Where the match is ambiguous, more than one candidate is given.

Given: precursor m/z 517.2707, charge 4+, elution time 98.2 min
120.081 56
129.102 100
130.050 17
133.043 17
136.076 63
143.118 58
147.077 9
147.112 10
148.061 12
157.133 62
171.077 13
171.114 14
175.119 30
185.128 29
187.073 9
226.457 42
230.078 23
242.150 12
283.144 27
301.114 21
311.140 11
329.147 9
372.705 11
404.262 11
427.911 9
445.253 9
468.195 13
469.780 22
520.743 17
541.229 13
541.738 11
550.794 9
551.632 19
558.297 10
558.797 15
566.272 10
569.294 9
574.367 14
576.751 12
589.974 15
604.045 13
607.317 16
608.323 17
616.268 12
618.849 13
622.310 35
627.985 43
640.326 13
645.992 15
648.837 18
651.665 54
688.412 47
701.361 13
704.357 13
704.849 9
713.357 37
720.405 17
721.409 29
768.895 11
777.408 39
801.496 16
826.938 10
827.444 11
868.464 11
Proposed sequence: LANDVKENEDHLNGLKTR, 99%
PTMs: none | Formula: C86H144N28O31 | Theoretical neutral mass: 2065.0552 Da | Precursor mass error: -0.7 ppm | Intensity explained: 40% | Protein: Laminin subunit alpha-2 (LAMA2, P24043) | Organism: Homo sapiens | Neutral mass: 2065.054 Da | Order not shown by the fragments: N8-D10, G14-L15, K16-T17
Fragment assignments: y1 (175.119) | y3 (404.262) | y5 (574.367) | y6 (688.412) | y7 (801.496) | y8^2+ (469.780) | y11^2+ (648.837) | y12^2+ (713.357) | y13^2+ (777.408) | y14^2+ (826.938) | y14^3+ (551.632) | y15^3+ (589.974) | y16^3+ (627.985) | y17^3+ (651.665) | b2 (185.128) | y11-17^2+ (640.326) | y12-18^2+ (704.357) | y12-17^2+ (704.849) | y13-17^2+ (768.895) | a2 (157.133) | int. AND (301.114) | int. NDV (329.147) | y14^2+ 13C (827.444)

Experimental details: The sample was sourced from Homo sapiens. Experimental condition: material: decellularized placental extracellular matrix. Enzymatic digestion was performed using trypsin. The peptides were measured on Orbitrap Exploris 480.